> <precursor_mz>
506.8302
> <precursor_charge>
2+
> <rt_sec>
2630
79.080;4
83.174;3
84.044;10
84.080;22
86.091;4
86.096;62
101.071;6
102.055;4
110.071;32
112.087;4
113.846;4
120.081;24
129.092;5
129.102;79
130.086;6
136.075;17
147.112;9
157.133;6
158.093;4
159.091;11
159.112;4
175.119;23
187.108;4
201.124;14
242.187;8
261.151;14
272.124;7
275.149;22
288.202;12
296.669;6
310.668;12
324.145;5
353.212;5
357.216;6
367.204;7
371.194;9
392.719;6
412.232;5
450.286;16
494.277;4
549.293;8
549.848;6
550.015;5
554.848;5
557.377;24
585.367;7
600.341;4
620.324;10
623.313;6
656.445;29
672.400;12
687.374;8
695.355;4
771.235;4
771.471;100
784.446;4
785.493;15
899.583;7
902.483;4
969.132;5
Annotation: 175.119 is y1 +R, 288.202 is y2 +L, 557.377 is y5 +GVL, 656.445 is y6 +V, 771.471 is y7 +D, 450.286 is y8²⁺ +K, 242.187 is b2 +LK, 357.216 is b3 +D, 158.093 is y1-NH3, 272.124 is internal DVG, 371.194 is internal DVGV, 84.080 is immonium K-NH3, 86.096 is immonium L/I, 112.087 is immonium R-NH3
Ranked matches:
- LKDVGVLLR	secure
Mods: none; Elemental formula: C46H85N13O12; Monoisotopic mass: 1011.6441 Da; Error: +1.8 ppm; Bonds covered: 6 of 8; From protein: GCN1, putative (TGME49_231480, S8GK91); Position in protein: 1582-1590; Organism: Toxoplasma gondii

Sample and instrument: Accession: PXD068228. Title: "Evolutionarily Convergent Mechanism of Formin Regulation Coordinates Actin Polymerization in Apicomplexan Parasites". The sample originates from Toxoplasma gondii ME49. Experimental condition: strain: ME49; extract: in-gel tryptic digest. Digestion protease: trypsin. The instrument used was Orbitrap Eclipse.